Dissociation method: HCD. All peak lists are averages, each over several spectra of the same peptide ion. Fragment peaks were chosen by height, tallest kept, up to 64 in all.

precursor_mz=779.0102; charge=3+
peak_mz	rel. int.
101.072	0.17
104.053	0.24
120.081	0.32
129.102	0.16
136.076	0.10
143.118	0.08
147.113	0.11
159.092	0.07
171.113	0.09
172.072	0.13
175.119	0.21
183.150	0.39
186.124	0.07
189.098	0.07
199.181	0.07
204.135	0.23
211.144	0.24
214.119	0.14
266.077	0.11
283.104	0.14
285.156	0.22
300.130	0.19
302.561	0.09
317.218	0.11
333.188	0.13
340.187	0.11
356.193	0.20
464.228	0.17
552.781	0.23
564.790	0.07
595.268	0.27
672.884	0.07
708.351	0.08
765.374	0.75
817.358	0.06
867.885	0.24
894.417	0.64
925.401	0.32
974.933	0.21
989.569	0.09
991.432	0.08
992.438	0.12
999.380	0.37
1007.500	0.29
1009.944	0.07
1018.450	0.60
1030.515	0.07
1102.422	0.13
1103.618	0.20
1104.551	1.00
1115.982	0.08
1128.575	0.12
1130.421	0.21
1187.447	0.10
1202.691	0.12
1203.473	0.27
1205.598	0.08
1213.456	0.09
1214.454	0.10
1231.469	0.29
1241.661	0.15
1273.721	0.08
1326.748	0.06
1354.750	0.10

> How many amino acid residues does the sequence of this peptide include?
22 residues in total.

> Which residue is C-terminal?
It is arginine (R).

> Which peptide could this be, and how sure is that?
{"NGQSVDTSMGMTPLEGLMMGTR with a sodium ion in place of a proton (+21.982 Da) (unlocalised)": "99%"}

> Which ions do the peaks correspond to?
175.119 -> y1, 333.188 -> y3, 464.228 -> y4, 595.268 -> y5, 708.351 -> y6, 765.374 -> y7, 894.417 -> y8, 1007.500 -> y9, 1104.551 -> y10, 552.781 -> y10++, 1205.598 -> y11, 925.401 -> y17++, 974.933 -> y18++, 1018.450 -> y19++, 172.072 -> b2, 300.130 -> b3, 999.380 -> b10, 1130.421 -> b11, 1231.469 -> b12, 1009.944 -> y19-NH3++, 283.104 -> b3-NH3, 1213.456 -> b12-H2O, 1102.422 -> a11, 1203.473 -> a12, 143.118 -> int. GL-CO, 171.113 -> int. GL, 183.150 -> int. PL-CO, 211.144 -> int. PL, 340.187 -> int. PLE, 101.072 -> Imm-Q, 104.053 -> Imm-M, 1214.454 -> b12-H2O isotope

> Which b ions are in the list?
b2, b3, b10, b11 and b12.

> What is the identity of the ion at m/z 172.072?
The identity of the m/z 172.072 peak is b2: the first 2 residues (NG), charge 1+.